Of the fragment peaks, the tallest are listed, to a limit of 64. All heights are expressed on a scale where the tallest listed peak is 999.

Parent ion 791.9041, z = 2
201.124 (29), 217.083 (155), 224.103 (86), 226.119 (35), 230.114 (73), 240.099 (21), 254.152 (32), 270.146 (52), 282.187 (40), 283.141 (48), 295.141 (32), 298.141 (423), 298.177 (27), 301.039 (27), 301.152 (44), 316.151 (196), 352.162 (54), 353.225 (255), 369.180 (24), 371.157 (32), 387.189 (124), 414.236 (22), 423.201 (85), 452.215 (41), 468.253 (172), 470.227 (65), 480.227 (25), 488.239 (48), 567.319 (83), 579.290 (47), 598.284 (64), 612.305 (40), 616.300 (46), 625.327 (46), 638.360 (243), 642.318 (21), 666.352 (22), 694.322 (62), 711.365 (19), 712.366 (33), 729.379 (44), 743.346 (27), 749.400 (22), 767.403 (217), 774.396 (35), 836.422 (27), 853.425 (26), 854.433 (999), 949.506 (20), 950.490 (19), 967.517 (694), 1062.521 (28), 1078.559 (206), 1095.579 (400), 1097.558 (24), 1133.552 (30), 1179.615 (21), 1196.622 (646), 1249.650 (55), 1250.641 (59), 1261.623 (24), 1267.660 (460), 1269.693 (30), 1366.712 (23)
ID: DTVATQLSEAVDATR[+6.0201], 99%
Elemental formula: C58[13C]6H109N19O27
Monoisotopic mass: 1581.7942 Da
Backbone bonds with an ion: 12 of 14
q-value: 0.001
Source protein: Perilipin-3 (PLIN3, O60664)
Position in protein: 141-155
Taxon: Homo sapiens
Observed mass: 1581.794 Da
Residues the ladder does not order: D1-T2, T14-R15
Ions assigned: 201.124 -> int TV; 217.083 -> b2; 230.114 -> int TQ; 282.187 -> y2; 283.141 -> int ATQ-H2O; 298.141 -> b3-H2O; 301.152 -> int ATQ; 316.151 -> b3; 353.225 -> y3; 369.180 -> b4-H2O; 387.189 -> b4; 414.236 -> int ATQL; 468.253 -> y4; 470.227 -> b5-H2O; 488.239 -> b5; 567.319 -> y5; 598.284 -> b6-H2O; 616.300 -> b6; 625.327 -> y12-H2O++; 638.360 -> y6; 711.365 -> b7-H2O; 729.379 -> b7; 749.400 -> y7-H2O; 767.403 -> y7; 836.422 -> y8-H2O; 854.433 -> y8; 949.506 -> y9-H2O; 950.490 -> y9-NH3; 967.517 -> y9; 1078.559 -> y10-NH3; 1095.579 -> y10; 1097.558 -> b11-H2O; 1196.622 -> y11; 1249.650 -> y12-H2O; 1250.641 -> y12-NH3; 1267.660 -> y12

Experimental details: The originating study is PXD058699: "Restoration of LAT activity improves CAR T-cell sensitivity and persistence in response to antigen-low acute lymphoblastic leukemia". In terms of species, the sample is from Homo sapiens. The peptides result from digestion with trypsin. The experiment used Q Exactive HF-X as its mass spectrometer. These are deconvoluted peaks, so an ion of higher charge, the precursor included, can appear at its 1+ m/z.